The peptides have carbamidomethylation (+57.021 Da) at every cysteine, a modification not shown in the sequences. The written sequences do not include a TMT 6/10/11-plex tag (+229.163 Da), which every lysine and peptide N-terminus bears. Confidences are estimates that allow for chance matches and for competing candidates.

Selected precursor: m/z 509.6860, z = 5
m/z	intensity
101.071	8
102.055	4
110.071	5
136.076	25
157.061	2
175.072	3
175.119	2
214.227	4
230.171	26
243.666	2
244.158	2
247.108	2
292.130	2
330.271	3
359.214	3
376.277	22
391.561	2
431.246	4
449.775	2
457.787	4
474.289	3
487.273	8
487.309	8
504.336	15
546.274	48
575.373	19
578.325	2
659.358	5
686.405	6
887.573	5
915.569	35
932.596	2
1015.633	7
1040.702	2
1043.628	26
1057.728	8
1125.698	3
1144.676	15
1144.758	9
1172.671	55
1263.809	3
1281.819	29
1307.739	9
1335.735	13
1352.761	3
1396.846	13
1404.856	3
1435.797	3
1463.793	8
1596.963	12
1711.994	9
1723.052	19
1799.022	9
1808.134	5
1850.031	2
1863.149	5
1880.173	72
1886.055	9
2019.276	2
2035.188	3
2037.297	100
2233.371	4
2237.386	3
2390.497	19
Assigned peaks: 175.119: y1, 1057.728: y5, 1144.758: y6, 1281.819: y7, 1396.846: y8, 1596.963: y10, 1711.994: y11, 1799.022: y12, 1886.055: y13, 431.246: b3, 546.274: b4, 659.358: b5, 1040.702: y5-NH3, 1263.809: y7-H2O, 110.071: Imm-H, 230.171: tag ion
Peptide matches:
1. GSGDISSDSIDHSPAKKR | 99%
Modifications: only the fixed ones
Molecular formula: C99[13C]12H185N28[15N]3O36
Error: +0.9 ppm
Explained intensity: 25%
Bond coverage: 11 of 17
Source protein: Histone-lysine N-methyltransferase SUV39H2 (SUV39H2, Q9H5I1)
Protein positions: 376-393
Stretches of unproven order: G1-G3, S9-I10, P14-K17

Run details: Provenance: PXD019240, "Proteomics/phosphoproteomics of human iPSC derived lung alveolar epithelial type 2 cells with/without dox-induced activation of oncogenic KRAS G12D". Taxonomy: Homo sapiens. The sample: strain: iPSC line with NKX2-1 GFP and SFTPC tdTomato reporters; material: iPSC-derived alveolar epithelial type 2 cells; genotype: doxycycline-inducible KRAS G12D in AAVS1; extract: whole proteome; tmt mix: doxycycline vs vehicle. The digestion used trypsin. What were the spectra measured on? Q Exactive HF-X. Peaks come from MaxQuant's processed lists, in which most multiply charged fragments are given as 1+.